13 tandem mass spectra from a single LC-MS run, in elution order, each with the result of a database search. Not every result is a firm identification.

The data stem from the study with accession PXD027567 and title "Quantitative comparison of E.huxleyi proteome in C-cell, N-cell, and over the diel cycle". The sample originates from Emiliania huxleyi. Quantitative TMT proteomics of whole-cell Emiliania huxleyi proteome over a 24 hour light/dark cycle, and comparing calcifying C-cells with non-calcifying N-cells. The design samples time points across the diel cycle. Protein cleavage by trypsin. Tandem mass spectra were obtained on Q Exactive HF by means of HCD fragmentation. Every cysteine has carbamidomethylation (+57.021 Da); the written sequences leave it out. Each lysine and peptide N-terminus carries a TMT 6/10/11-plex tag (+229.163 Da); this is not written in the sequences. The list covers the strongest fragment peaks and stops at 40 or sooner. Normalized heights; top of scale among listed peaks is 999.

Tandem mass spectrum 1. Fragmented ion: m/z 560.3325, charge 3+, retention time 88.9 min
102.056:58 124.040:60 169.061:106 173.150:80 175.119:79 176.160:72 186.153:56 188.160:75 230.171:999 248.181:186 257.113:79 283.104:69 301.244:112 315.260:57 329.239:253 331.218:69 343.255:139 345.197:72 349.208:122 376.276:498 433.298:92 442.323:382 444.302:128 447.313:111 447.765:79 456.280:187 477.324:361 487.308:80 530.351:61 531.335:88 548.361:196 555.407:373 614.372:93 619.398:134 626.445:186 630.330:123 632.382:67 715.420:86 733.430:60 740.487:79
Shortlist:
* VLIANNGM(+15.99)AATK via the M+2 peak	99%
Chemical formula: C67[13C]8H131N17[15N]2O21S
Monoisotopic mass: 1675.9697 Da
Share of listed intensity explained: 60%
Cleavages seen: 9 of 11
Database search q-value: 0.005
Ions assigned: 230.171 = intact tag; 301.244 = a1; 329.239 = b1; 376.276 = y1; 442.323 = b2; 477.324 = y2; 530.351 = y3-H2O; 531.335 = y3-NH3; 548.361 = y3; 555.407 = b3; 619.398 = y4; 626.445 = b4; 740.487 = b5

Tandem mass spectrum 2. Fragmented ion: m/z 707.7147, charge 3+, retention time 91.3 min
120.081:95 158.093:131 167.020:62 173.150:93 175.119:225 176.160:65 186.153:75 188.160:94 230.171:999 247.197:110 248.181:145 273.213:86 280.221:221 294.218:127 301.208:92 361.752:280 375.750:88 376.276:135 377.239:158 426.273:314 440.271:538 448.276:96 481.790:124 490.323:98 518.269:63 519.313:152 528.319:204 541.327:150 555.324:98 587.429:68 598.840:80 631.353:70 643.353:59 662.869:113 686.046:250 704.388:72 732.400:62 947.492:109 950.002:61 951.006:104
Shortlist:
* KYEM(+15.99)FSQTLQQSR via the M+1 peak	99%
Chemical formula: C87[13C]8H152N22[15N]2O28S
Monoisotopic mass: 2119.1138 Da
Share of listed intensity explained: 46%
Cleavages seen: 8 of 12
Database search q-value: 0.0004
Ions assigned: 120.081 = Imm-F; 158.093 = y1-NH3; 175.119 = y1; 230.171 = intact tag; 294.218 = b1++; 375.750 = b2++; 440.271 = b3++; 518.269 = y4; 587.429 = b1; 631.353 = y5; 686.046 = p-CH4SO+++; 732.400 = y6; 947.492 = y8

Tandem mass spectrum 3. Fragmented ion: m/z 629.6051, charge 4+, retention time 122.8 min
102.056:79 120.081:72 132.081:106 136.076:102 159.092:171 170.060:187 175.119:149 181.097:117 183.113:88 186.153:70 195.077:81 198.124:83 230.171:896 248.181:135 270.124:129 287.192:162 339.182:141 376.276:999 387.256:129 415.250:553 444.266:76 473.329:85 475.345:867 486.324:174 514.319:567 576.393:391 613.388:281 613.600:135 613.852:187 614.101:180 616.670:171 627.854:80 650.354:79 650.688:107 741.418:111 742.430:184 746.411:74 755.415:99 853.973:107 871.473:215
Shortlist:
* GQVVEEINRPGTPM(+15.99)WTVK	80%
Ions assigned: 102.056 = Imm-E; 159.092 = Imm-W; 230.171 = intact tag; 287.192 = b1; 376.276 = y1; 387.256 = a2; 415.250 = b2; 475.345 = y2; 486.324 = a3; 514.319 = b3; 576.393 = y3; 613.388 = b4; 613.600 = p-CH4SO++++; 613.852 = p-CH4SO++++ isotope; 614.101 = p-CH4SO++++ 2nd isotope; 627.854 = b9++; 742.430 = b5; 746.411 = b12-H2O++; 755.415 = b12++; 871.473 = b6

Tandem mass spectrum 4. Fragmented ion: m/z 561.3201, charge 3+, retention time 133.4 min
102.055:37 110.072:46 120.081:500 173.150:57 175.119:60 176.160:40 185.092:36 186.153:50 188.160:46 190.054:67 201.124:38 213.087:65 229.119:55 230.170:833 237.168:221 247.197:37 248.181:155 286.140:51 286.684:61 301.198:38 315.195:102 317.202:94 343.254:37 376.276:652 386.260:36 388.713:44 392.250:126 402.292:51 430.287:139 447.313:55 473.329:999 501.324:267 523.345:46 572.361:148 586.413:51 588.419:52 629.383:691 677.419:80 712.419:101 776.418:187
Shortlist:
* SIAAGM(+15.99)VEGFPK via the M+1 peak	99%
Chemical formula: C70[13C]8H127N15[15N]2O21S
Monoisotopic mass: 1679.9322 Da
Share of listed intensity explained: 80%
Cleavages seen: 9 of 11
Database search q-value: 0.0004
Ions assigned: 102.055 = Imm-E; 120.081 = Imm-F; 201.124 = int VE-CO; 229.119 = int VE; 230.170 = intact tag; 237.168 = y2++; 286.140 = int VEG; 317.202 = b1; 376.276 = y1; 402.292 = a2; 430.287 = b2; 473.329 = y2; 501.324 = b3; 572.361 = b4; 629.383 = b5; 677.419 = y4; 712.419 = b6-CH4SO; 776.418 = b6

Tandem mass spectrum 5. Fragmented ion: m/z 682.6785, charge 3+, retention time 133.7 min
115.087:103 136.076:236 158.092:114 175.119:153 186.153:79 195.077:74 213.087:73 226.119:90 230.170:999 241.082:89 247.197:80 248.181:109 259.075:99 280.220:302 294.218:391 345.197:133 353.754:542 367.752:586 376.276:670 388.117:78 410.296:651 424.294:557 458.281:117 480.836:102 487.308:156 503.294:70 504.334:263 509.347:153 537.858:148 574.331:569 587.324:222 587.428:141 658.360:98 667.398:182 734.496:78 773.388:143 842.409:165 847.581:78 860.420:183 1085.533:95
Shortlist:
* DIEADSLEEM(+15.99)YQK via the M+1 peak	99%
Chemical formula: C82[13C]8H143N17[15N]2O32S
Monoisotopic mass: 2044.0076 Da
Share of listed intensity explained: 39%
Cleavages seen: 9 of 12
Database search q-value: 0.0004
Ions assigned: 136.076 = Imm-Y; 230.170 = intact tag; 345.197 = b1; 376.276 = y1; 458.281 = b2; 487.308 = y2-NH3; 504.334 = y2; 587.324 = b3; 658.360 = b4; 667.398 = y3; 773.388 = b5; 842.409 = b6-H2O; 860.420 = b6

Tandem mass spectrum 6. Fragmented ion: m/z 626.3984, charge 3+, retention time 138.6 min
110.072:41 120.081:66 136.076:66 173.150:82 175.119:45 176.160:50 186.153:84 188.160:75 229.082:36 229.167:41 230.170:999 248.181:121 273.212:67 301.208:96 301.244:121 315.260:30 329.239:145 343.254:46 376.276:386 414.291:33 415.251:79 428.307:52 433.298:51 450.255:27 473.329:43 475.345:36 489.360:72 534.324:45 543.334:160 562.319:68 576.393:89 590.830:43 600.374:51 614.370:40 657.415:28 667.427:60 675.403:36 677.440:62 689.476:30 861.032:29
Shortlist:
* VVDALKDTTVK via the M+1 peak	99%
Chemical formula: C76[13C]12H153N16[15N]3O24
Monoisotopic mass: 1875.1649 Da
Share of listed intensity explained: 60%
Cleavages seen: 8 of 10
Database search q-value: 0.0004
Ions assigned: 230.170 = intact tag; 301.244 = a1; 329.239 = b1; 376.276 = y1; 428.307 = b2; 475.345 = y2; 543.334 = b3; 576.393 = y3; 600.374 = b7++; 614.370 = b4; 657.415 = int DALK; 667.427 = y8++; 677.440 = y4

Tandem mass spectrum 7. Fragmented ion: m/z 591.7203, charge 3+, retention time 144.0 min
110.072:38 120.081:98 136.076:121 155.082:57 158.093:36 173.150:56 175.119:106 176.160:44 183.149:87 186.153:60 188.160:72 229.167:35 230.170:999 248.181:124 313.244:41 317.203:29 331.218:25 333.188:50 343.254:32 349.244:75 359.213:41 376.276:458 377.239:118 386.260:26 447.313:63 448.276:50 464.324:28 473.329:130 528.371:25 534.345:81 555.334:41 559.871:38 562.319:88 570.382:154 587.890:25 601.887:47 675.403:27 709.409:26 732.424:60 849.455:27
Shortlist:
* FANLGIKPPK via the M+1 peak	99%
Chemical formula: C76[13C]12H145N16[15N]3O18
Monoisotopic mass: 1771.1329 Da
Share of listed intensity explained: 63%
Cleavages seen: 9 of 9
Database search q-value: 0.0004
Ions assigned: 120.081 = Imm-F; 230.170 = intact tag; 349.244 = a1; 376.276 = y1; 377.239 = b1; 448.276 = b2; 464.324 = y4++; 473.329 = y2; 528.371 = int GIK; 562.319 = b3; 570.382 = y3; 601.887 = b7++; 675.403 = b4; 732.424 = b5

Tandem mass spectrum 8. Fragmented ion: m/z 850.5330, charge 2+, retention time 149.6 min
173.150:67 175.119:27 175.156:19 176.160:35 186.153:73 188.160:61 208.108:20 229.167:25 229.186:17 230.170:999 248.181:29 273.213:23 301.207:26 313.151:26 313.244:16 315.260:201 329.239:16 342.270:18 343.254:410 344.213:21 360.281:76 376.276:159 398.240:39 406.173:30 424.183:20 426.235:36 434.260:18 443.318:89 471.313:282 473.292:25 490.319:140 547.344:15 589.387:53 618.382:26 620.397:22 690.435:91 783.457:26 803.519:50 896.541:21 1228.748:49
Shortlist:
* LQPGTGIITVNK via the M+1 peak	99%
Chemical formula: C71[13C]8H137N17[15N]2O21
Monoisotopic mass: 1698.0446 Da
Share of listed intensity explained: 78%
Cleavages seen: 8 of 11
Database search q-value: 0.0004
Ions assigned: 230.170 = intact tag; 313.151 = int PGTG; 315.260 = a1; 343.254 = b1; 376.276 = y1; 426.235 = int PGTGI; 443.318 = a2; 471.313 = b2; 473.292 = y2-NH3; 490.319 = y2; 589.387 = y3; 690.435 = y4; 783.457 = b6; 803.519 = y5; 896.541 = b7; 1228.748 = y10

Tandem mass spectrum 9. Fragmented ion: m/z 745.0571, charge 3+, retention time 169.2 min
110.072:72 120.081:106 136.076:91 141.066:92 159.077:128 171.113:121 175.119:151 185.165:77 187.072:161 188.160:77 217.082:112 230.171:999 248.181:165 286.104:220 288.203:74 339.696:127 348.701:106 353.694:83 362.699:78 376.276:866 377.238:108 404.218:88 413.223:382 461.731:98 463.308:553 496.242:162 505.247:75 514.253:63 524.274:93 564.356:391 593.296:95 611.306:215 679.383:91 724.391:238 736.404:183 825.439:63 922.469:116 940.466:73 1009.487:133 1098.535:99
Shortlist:
* FM(+15.99)SLTDSAVLGEGDTSK via the M+1 peak	99%
Chemical formula: C90[13C]8H160N20[15N]2O34S
Monoisotopic mass: 2231.1397 Da
Share of listed intensity explained: 70%
Cleavages seen: 13 of 16
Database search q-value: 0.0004
Ions assigned: 120.081 = Imm-F; 141.066 = int SA-H2O; 159.077 = int SA; 171.113 = int AV; 187.072 = int GE; 217.082 = int TD; 230.171 = intact tag; 376.276 = y1; 377.238 = b1; 463.308 = y2; 524.274 = b2; 564.356 = y3; 593.296 = b3-H2O; 611.306 = b3; 679.383 = y4; 724.391 = b4; 736.404 = y5; 825.439 = b5; 922.469 = y7; 940.466 = b6; 1009.487 = b7-H2O; 1098.535 = b8

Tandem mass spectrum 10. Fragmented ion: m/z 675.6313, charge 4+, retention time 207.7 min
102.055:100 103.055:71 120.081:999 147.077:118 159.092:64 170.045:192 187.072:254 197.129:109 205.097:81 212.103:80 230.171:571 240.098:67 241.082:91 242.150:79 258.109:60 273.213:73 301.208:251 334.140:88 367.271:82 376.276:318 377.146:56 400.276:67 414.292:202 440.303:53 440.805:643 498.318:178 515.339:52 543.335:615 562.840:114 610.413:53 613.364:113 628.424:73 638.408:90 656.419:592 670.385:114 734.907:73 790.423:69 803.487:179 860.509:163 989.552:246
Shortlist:
* AIELFGEIQENTEDFKK via the M+1 peak	99%
Chemical formula: C114[13C]12H199N24[15N]3O37
Monoisotopic mass: 2697.4834 Da
Share of listed intensity explained: 87%
Cleavages seen: 15 of 16
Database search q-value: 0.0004
Ions assigned: 102.055 = Imm-E; 120.081 = Imm-F; 187.072 = int GE; 205.097 = int FG; 230.171 = intact tag; 240.098 = int QE-H2O; 242.150 = int IQ; 258.109 = int QE; 273.213 = a1; 301.208 = b1; 334.140 = int FGE; 367.271 = y2++; 376.276 = y1; 414.292 = b2; 440.805 = y3++; 498.318 = y4++; 515.339 = a3; 543.335 = b3; 562.840 = y5++; 613.364 = y6++; 628.424 = a4; 638.408 = b4-H2O; 656.419 = b4; 670.385 = y7++; 734.907 = y8++; 790.423 = y9-NH3++; 803.487 = b5; 860.509 = b6; 989.552 = b7

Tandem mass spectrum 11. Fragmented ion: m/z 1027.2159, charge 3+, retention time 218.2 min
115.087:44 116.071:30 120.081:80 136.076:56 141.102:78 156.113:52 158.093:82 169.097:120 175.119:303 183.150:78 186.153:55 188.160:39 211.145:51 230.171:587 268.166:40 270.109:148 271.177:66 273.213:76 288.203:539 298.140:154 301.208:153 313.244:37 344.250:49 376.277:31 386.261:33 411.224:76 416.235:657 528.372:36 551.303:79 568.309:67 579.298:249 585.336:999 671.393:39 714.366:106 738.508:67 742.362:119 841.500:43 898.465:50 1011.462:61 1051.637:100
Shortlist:
* ADYYPGDLGFDPLGLKPTDPAELR via the M+1 peak	90%
Chemical formula: C136[13C]8H218N30[15N]2O42
Monoisotopic mass: 3077.6115 Da
Share of listed intensity explained: 91%
Cleavages seen: 9 of 23
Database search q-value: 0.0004
Ions assigned: 120.081 = Imm-F; 136.076 = Imm-Y; 141.102 = int PA-CO; 158.093 = y1-NH3; 169.097 = int PA; 175.119 = y1; 183.150 = int PL-CO; 211.145 = int PL; 230.171 = intact tag; 268.166 = int PLG; 270.109 = int PGD; 271.177 = y2-NH3; 273.213 = a1; 288.203 = y2; 298.140 = int PAE; 301.208 = b1; 411.224 = int PAEL; 416.235 = b2; 528.372 = int GLK; 551.303 = a3; 568.309 = y5-NH3; 579.298 = b3; 585.336 = y5; 671.393 = int KPTD; 714.366 = a4; 738.508 = int PLGLK; 742.362 = b4; 898.465 = y8; 1011.462 = b7

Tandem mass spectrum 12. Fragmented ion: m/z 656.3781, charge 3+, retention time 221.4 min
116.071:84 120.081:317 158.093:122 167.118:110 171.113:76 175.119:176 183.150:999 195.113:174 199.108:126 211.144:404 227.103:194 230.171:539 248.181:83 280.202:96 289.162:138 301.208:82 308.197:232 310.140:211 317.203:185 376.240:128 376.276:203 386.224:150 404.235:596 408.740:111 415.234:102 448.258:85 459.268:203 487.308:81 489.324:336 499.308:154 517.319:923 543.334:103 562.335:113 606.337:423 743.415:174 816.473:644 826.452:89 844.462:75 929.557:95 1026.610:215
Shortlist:
* SSLPETPPLPLFGIGGR	99%
Chemical formula: C88[13C]4H148N21[15N]O25
Monoisotopic mass: 1966.1091 Da
Share of listed intensity explained: 89%
Cleavages seen: 12 of 16
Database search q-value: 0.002
Ions assigned: 120.081 = Imm-F; 158.093 = y1-NH3; 167.118 = int PP-CO; 171.113 = int GI; 175.119 = y1; 183.150 = int LP-CO; 195.113 = int PP; 199.108 = int TP; 211.144 = int LP; 227.103 = int PE; 230.171 = intact tag; 289.162 = y3; 308.197 = int PPL; 317.203 = b1; 376.240 = a2; 386.224 = b2-H2O; 404.235 = b2; 408.740 = y8++; 415.234 = int PLFG; 459.268 = y5; 489.324 = a3; 499.308 = b3-H2O; 517.319 = b3; 562.335 = y11++; 606.337 = y6; 743.415 = b5; 816.473 = y8; 826.452 = b6-H2O; 844.462 = b6; 929.557 = y9; 1026.610 = y10

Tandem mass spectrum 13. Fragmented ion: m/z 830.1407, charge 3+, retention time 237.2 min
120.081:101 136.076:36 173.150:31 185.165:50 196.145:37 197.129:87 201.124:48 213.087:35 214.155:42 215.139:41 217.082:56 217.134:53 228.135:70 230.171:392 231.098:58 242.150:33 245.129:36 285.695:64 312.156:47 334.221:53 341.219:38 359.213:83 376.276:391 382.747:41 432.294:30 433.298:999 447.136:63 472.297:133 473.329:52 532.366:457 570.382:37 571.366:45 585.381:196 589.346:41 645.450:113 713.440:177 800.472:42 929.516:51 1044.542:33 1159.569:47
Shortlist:
* ELLQSEDDLTEIVQLVGK via the M+1 peak	99%
Chemical formula: C104[13C]8H189N23[15N]2O37
Monoisotopic mass: 2486.3885 Da
Share of listed intensity explained: 82%
Cleavages seen: 12 of 17
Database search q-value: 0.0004
Ions assigned: 197.129 = int LT-H2O; 213.087 = int TE-H2O; 214.155 = int LQ-CO; 215.139 = int LT; 217.082 = int SE; 228.135 = int VQ; 230.171 = intact tag; 231.098 = int TE; 242.150 = int LQ; 341.219 = int IVQ; 359.213 = b1; 376.276 = y1; 433.298 = y2; 447.136 = int SEDD; 472.297 = b2; 532.366 = y3; 585.381 = b3; 645.450 = y4; 713.440 = b4; 800.472 = b5; 929.516 = b6; 1044.542 = b7; 1159.569 = b8